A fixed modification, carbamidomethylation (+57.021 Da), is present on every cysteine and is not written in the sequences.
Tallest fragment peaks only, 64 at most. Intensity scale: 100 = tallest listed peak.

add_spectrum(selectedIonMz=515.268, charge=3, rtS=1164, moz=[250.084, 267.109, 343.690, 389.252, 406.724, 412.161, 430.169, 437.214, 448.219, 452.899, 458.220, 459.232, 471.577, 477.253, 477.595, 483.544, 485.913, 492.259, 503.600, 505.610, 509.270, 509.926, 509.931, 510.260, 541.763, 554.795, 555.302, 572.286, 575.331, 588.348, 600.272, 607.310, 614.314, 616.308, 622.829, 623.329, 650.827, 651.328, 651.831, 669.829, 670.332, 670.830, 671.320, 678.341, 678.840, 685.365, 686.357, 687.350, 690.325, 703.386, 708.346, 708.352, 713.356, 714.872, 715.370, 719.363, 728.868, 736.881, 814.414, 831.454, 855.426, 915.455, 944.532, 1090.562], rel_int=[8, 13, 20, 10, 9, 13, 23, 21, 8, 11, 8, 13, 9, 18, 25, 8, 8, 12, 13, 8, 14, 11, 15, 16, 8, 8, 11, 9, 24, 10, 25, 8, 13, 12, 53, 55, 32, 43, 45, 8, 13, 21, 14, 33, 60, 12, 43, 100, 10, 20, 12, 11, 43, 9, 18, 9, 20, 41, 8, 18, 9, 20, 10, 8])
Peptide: AVEHYLQQWNKK
Estimated probability: 0.99
Elemental formula: C71H106N20O19
Calculated monoisotopic mass: 1542.7943 Da
Intensity explained: 56%
Bonds covered: 9 of 11
Observed mass: 1542.782 Da
Order not fixed by the main ion series: N10-K12
Peaks accounted for: 687.350 is y10^2+; 678.840 is y10-NH3^2+; 623.329 is y9^2+ isotope; 622.829 is y9^2+; 686.357 is y5-NH3; 713.356 is b6; 736.881 is y11^2+; 678.341 is y10-H2O^2+; 600.272 is b5; 575.331 is y4; 430.169 is internal EHY; 437.214 is b4; 343.690 is y5-NH3^2+; 703.386 is y5; 831.454 is y6; 509.270 is p-H2O^3+; 412.161 is internal EHY-H2O; 614.314 is y9-NH3^2+; 267.109 is internal EH; 685.365 is a6; 944.532 is y7; 389.252 is y3; 572.286 is a5; 814.414 is y6-NH3; 1090.562 is y8-NH3

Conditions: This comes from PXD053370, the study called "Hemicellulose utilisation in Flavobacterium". Sample species: Flavobacterium sp. F52. The sample: strain: DSM2064 (UW101); material: whole cells; medium: minimal A medium with xyloglucan. Enzymatic digestion was performed using trypsin. Spectrometer: Orbitrap Fusion.